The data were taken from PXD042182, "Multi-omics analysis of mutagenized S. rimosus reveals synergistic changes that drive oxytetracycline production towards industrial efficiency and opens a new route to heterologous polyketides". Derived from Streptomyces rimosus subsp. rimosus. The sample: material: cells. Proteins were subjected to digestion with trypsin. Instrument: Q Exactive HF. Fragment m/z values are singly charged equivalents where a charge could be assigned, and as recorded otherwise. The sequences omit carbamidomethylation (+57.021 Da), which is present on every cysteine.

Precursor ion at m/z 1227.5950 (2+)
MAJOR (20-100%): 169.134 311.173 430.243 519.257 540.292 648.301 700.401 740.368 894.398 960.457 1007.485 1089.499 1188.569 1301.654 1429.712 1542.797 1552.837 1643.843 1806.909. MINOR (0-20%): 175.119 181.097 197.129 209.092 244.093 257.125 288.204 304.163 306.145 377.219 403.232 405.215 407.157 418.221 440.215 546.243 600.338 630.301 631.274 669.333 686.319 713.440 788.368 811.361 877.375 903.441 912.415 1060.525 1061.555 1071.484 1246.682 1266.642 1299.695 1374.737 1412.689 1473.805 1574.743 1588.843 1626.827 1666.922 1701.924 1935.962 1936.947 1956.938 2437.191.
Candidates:
- (-17.03)-QPPVNEYTLQLVEGYAEHVER - confident
Mass error: -4.4 ppm | Bond coverage: 19 of 20 | From protein: Transcription antitermination protein NusB (nusB, A0ABY3ZAQ4) | Protein positions: 42-62 | Organism: Streptomyces rimosus | Neutral mass: 2453.175 Da
Fragment matches: 175.119 y1 +R; 304.163 y2 +E; 403.232 y3 +V; 540.292 y4 +H; 669.333 y5 +E; 740.368 y6 +A; 903.441 y7 +Y; 960.457 y8 +G; 1089.499 y9 +E; 1188.569 y10 +V; 1301.654 y11 +L; 1429.712 y12 +Q; 1542.797 y13 +L; 1643.843 y14 +T; 1806.909 y15 +Y; 1935.962 y16 +E; 209.092 b2 +(-17.03)-QP; 306.145 b3 +P; 405.215 b4 +V; 519.257 b5 +N; 648.301 b6 +E; 811.361 b7 +Y; 912.415 b8 +T; 1266.642 b11 +LQL; 1071.484 y9-H2O; 1412.689 y12-NH3; 1626.827 y14-NH3; 631.274 b6-NH3; 894.398 b8-H2O; 1007.485 b9-H2O; 181.097 a2; 377.219 a4; 169.134 int PV-CO; 197.129 int PV; 244.093 int NE; 311.173 int PVN; 407.157 int NEY; 440.215 int PVNE